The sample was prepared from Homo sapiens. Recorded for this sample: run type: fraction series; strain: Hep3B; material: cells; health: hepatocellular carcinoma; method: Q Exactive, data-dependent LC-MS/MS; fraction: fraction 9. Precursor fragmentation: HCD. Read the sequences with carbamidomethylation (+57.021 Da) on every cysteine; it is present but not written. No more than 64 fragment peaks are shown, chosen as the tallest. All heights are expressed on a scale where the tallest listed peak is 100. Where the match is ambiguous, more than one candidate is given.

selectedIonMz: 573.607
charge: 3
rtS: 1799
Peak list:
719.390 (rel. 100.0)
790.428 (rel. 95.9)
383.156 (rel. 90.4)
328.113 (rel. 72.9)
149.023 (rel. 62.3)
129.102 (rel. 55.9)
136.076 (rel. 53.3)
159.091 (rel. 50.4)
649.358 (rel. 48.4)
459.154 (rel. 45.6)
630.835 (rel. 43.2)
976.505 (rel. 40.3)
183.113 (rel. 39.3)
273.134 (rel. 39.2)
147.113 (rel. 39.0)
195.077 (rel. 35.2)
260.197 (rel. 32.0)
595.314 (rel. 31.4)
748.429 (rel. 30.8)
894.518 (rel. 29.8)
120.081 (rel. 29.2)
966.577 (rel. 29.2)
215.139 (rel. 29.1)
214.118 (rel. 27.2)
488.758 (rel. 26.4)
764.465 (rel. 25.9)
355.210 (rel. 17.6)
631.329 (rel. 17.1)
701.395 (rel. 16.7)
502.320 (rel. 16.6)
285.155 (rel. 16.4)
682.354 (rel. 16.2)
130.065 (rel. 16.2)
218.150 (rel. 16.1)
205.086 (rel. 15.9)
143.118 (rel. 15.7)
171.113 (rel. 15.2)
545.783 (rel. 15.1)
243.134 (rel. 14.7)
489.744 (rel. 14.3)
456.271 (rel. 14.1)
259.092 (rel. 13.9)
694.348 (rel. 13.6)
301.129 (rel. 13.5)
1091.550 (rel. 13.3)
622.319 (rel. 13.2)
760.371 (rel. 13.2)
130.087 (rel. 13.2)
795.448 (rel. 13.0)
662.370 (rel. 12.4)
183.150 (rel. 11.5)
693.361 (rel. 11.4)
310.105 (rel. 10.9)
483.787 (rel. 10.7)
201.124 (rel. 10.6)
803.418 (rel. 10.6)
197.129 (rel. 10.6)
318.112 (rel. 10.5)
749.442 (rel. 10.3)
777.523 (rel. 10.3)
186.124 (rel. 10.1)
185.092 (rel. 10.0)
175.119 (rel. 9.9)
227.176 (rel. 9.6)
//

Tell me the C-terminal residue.
Lysine [K].

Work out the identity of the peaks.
{"y1 +K": 147.113, "y2 +A": 218.150, "y3 +H": 355.210, "y6 +GLH": 662.370, "y7 +G": 719.390, "y8 +A": 790.428, "y9 +W": 976.505, "y9++": 488.758, "y10++ +N": 545.783, "y11++ +V": 595.314, "y12++ +A": 630.835, "b3 +(pyro)-QTD": 328.113, "b4 +M": 459.154, "y1-H2O": 129.102, "y1-NH3": 130.087, "y2-NH3": 201.124, "y12-NH3++": 622.319, "b2-H2O": 195.077, "b3-H2O": 310.105, "a2": 185.092, "internal AV-CO": 143.118, "internal AV": 171.113, "internal VN-CO": 186.124, "internal VN": 214.118, "internal NW-CO": 273.134, "internal AVN": 285.155, "internal NW": 301.129, "internal DMA": 318.112, "immonium W": 159.091}

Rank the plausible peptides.
(pyro)-QTDMAVNWAGGLHHAK
How sure: 0.99

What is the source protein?
Histone deacetylase 2 (HDAC2, Q92769), residues 129 to 144.